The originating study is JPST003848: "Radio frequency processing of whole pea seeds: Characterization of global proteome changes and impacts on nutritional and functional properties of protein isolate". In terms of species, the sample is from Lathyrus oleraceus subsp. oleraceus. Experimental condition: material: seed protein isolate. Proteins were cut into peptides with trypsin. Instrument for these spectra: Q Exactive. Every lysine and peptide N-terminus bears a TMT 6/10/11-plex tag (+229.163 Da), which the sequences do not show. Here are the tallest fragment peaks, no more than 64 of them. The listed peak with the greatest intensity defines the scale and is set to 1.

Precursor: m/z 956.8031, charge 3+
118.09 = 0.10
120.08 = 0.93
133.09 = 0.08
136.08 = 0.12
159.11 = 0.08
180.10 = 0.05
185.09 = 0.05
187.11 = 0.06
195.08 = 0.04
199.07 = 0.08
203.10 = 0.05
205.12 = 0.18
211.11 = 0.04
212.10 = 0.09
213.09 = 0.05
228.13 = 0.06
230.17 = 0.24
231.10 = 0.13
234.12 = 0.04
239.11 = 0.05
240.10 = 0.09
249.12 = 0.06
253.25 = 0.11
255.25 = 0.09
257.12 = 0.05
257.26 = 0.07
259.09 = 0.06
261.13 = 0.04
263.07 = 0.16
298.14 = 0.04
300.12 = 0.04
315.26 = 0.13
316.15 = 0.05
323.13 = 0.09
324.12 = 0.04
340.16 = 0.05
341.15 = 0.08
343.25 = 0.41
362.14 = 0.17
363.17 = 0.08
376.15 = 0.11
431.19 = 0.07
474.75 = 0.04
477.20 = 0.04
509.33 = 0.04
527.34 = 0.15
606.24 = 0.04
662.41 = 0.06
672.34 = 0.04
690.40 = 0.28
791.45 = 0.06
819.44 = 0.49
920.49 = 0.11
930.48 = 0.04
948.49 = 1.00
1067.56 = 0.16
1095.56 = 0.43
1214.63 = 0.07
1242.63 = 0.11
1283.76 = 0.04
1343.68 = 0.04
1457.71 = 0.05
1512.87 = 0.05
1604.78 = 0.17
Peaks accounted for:
y_1 +V	118.09
y_2 +S	205.12
b_1 +L	343.25
b_3 +PS	527.34
b_4 +Y	690.40
b_5 +E	819.44
b_6 +E	948.49
b_7 +F	1095.56
b_8 +F	1242.63
b_9 +T	1343.68
b_10 +N	1457.71
b_11 +F	1604.78
y_2-H2O	187.11
y_3-H2O	316.15
b_3-H2O	509.33
b_6-H2O	930.48
a_1	315.26
a_4	662.41
a_5	791.45
a_6	920.49
a_7	1067.56
a_8	1214.63
PS internal	185.09
VQ internal	228.13
FT internal	249.12
QQ internal	257.12
EE internal	259.09
LM[+15.9949] internal	261.13
M[+15.9949]D internal	263.07
M[+15.9949]DV internal	362.14
FTN internal	363.17
LM[+15.9949]D internal	376.15
PSYE internal	477.20
PSYEE internal	606.24
imm F	120.08
imm Y	136.08
whole tag	230.17
Interpretation: LPSYEEFFTNFLM[+15.9949]DVVQQTESV
Confidence: 0.99
PTMs: oxidation on M13
Formula: C128[13C]4H195N26[15N]O42S
Calculated monoisotopic mass: 2867.3778 Da
Precursor error: +3.4 ppm
Bond coverage: 12 of 21
From protein: inositol-1,3,4-trisphosphate 5/6-kinase (KIW84_041840, A0A9D4XB81)
Protein positions: 102-123
Neutral mass: 2867.387 Da
Order not shown by the fragments: P2-S3, L12-E20